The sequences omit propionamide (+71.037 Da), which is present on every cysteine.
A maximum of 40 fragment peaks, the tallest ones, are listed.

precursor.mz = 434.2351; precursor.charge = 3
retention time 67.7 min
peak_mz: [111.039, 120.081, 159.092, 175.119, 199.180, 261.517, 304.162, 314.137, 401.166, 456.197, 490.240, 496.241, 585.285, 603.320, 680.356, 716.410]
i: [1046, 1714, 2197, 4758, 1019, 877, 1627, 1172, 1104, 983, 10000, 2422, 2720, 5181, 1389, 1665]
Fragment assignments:
- y1, 175.12
- y2, 304.16
- y3, 490.24
- y4, 603.32
- y5, 716.41
- b3, 314.14
- b4, 401.17
- b6, 585.29
- b5-H2O, 496.24
- b7-H2O, 680.36
- imm W, 159.09
Suggested sequence: SPESIALIWER - confident
Molecular formula: C59H93N15O18
Mass error: +0.9 ppm
Share of listed intensity explained: 86%
Backbone bonds with an ion: 7 of 10
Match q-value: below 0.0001
Observed mass: 1299.683 Da

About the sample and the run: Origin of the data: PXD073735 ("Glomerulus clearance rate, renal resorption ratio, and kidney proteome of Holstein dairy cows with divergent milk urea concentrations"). The sample comes from Bos taurus. Experimental condition: strain: German Holstein; material: kidney cortex and medulla; medium: total mixed ration, 15% crude protein. Protease used: trypsin. Instrument of acquisition: Q Exactive HF.